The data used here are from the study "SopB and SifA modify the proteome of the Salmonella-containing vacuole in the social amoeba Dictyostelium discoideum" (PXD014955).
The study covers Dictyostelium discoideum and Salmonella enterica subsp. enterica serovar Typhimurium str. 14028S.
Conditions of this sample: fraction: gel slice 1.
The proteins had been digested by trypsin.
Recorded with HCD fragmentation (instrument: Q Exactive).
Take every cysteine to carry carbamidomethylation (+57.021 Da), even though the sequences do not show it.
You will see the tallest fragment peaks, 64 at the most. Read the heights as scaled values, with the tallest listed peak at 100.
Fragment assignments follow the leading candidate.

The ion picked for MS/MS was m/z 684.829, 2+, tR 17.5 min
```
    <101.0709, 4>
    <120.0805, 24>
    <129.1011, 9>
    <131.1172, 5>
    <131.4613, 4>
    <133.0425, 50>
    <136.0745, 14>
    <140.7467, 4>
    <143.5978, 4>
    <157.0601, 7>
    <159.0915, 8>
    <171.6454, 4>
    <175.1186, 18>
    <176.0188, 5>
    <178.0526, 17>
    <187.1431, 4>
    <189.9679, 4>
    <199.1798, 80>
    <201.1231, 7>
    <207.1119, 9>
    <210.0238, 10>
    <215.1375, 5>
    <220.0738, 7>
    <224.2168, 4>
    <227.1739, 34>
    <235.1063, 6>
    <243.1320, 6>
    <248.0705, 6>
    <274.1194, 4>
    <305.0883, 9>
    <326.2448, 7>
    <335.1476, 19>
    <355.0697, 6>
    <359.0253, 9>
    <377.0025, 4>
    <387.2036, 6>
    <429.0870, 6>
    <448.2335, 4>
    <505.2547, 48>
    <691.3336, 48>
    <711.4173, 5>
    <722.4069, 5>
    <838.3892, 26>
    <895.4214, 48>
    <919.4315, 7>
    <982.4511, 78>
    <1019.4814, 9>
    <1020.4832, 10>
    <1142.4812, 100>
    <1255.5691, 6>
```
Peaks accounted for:
120.0805	immonium F
133.0425	immonium C(cam)
159.0915	immonium W
175.1186	y1
199.1798	a2
220.0738	int(CS-CO)
227.1739	b2
248.0705	int(CS)
274.1194	int(LC)
305.0883	int(CSG)
335.1476	y2
387.2036	b3
448.2335	y3
505.2547	y4
691.3336	y5
838.3892	y6
895.4214	y7
982.4511	y8
1142.4812	y9
1255.5691	y10
Sequence: LLCSGFWGICR (0.99)
Monoisotopic mass: 1367.6478 Da; Share of listed intensity explained: 76%; Backbone bonds with an ion: 10 of 10; Species: Dictyostelium discoideum; Stretches of unproven order: none